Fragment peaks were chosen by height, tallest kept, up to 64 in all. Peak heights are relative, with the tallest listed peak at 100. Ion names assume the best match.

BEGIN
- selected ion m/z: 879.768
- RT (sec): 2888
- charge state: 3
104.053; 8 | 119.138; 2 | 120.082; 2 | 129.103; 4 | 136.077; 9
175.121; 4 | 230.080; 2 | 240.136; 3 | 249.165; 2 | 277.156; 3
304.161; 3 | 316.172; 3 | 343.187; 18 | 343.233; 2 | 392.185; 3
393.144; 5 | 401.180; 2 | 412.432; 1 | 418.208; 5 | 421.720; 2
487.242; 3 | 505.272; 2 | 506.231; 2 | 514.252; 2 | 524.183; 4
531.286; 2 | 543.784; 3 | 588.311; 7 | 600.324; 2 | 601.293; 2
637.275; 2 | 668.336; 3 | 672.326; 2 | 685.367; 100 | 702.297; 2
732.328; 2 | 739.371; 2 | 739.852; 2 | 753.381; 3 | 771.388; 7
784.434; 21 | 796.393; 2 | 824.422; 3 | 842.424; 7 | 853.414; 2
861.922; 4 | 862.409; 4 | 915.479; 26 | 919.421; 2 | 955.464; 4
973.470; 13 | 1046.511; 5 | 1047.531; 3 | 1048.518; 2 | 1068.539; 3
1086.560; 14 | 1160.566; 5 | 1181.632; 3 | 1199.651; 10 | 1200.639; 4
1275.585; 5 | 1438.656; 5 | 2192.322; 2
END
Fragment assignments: 175.121 = y1 | 304.161 = y2 | 418.208 = y3 | 531.286 = y4 | 588.311 = y5 | 685.367 = y6 | 343.187 = y6++ | 784.434 = y7 | 915.479 = y8 | 1046.511 = y9 | 1160.566 = y10 | 1275.585 = y11 | 1438.656 = y12 | 601.293 = b5 | 672.326 = b6 | 771.388 = b7 | 842.424 = b8 | 421.720 = b8++ | 973.470 = b9 | 487.242 = b9++ | 1086.560 = b10 | 543.784 = b10++ | 1199.651 = b11 | 600.324 = b11++ | 739.371 = b13++ | 796.393 = b14++ | 861.922 = b15++ | 401.180 = y3-NH3 | 668.336 = y6-NH3 | 240.136 = b2-H2O | 753.381 = b7-H2O | 824.422 = b8-H2O | 955.464 = b9-H2O | 1068.539 = b10-H2O | 1181.632 = b11-H2O | 853.414 = b15-NH3++ | 343.233 = a3 | 230.080 = int DN | 277.156 = int IY | 316.172 = int AMI | 392.185 = int IYD | 393.144 = int YDN | 505.272 = int IIYD | 506.231 = int IYDN | 524.183 = int YDNM | 104.053 = M immonium | 136.077 = Y immonium
Top candidate: EKLDDAVAMIIYDNMMVPGINER
Estimated probability: 0.99
PTMs: none
Intensity explained: 90%
Bonds covered: 18 of 22
Precursor neutral mass: 2636.282 Da

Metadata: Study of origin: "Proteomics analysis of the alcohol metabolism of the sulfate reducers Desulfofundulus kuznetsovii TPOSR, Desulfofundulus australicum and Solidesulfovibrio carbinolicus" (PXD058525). Recorded for this sample: material: cells; genotype: wild type; treatment: electron donor: ethanol; dose: 20 mM; medium: sulfate basal medium with cobalt and vitamin B12; time: mid-exponential phase. Peptides were generated by digestion with trypsin. Fragmentation by HCD; spectra measured on Orbitrap Exploris 480.